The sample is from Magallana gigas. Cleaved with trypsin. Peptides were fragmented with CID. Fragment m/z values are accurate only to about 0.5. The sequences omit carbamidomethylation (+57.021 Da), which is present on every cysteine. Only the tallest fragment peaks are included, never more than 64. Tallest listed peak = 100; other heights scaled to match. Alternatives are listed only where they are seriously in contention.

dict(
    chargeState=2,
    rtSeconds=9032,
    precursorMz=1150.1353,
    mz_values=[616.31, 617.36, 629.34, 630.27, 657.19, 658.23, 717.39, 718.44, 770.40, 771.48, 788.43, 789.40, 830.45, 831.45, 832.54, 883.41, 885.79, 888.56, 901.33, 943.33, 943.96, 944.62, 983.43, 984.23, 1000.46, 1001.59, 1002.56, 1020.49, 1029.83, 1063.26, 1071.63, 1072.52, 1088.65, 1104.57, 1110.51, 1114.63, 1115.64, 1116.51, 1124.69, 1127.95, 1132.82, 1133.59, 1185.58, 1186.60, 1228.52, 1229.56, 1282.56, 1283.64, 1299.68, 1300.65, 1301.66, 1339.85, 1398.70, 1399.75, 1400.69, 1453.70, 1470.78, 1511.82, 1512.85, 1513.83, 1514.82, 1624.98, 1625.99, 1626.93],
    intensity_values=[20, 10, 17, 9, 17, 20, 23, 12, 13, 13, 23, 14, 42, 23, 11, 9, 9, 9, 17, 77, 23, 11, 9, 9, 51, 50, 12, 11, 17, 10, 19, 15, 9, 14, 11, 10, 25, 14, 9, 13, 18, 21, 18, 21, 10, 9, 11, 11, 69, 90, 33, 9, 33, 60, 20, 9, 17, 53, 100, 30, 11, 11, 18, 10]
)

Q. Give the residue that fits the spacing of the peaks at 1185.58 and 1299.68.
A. The spacing of 114.10 matches asparagine (N), whose residue mass is 114.04.

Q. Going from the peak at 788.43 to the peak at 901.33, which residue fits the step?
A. The residue mass of leucine or isoleucine (L/I) is 113.08, which matches the gap of 112.90.

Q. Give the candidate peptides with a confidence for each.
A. EIGDPYILVNNAGILTGGELLK
Confidence in the match: secure, 99%

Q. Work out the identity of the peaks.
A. 943.33: y18 2+, 1299.68: y13, 1511.82: y15, 1000.46: b9 or y10, 830.45: y8, 1398.70: y14, 831.45: y8 isotope, 788.43: b7, 717.39: y7, 616.31: y6, 1071.63: y11, 1185.58: y12, 901.33: b8, 657.19: b6-H2O, 1072.52: y11 isotope, 789.40: b7 isotope, 770.40: b7-H2O, 718.44: y7 isotope, 1624.98: y16, 1282.56: b12-NH3, 1114.63: b10, 617.36: y6 isotope, 1228.52: b11, 883.41: b8-H2O, 1229.56: b11 isotope

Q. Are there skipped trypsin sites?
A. None were missed.